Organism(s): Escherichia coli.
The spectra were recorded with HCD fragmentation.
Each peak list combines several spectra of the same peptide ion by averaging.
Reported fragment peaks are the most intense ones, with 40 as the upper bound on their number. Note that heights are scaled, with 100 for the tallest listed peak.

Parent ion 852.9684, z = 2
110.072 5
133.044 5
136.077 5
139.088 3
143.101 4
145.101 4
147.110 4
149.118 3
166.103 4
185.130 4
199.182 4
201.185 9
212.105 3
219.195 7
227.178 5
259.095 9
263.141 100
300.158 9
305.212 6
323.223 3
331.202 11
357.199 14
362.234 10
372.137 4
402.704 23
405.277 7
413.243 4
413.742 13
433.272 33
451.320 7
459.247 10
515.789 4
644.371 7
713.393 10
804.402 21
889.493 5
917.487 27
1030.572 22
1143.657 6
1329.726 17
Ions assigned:
263.141: y2 +PF
362.234: b1 +(+304.21)-G
433.272: b2 +A
644.371: b4 +PN
804.402: b5 +C(+57.02)
917.487: b6 +L
1030.572: b7 +L
1143.657: b8 +L
1329.726: b10 +AD
405.277: a2
889.493: a6
185.130: internal LA
199.182: internal LL-CO
212.105: internal PN
227.178: internal LL
300.158: internal LAD
372.137: internal PNC(+57.02)
413.243: internal LLAD
133.044: imm(C(cam))
305.212: cleaved tag
Peptide call: (+304.21)-GAPNC(+57.02)LLLADLPF - 99%
Chemical formula: C71[13C]7H125N18[15N]O21S
Explained intensity: 66%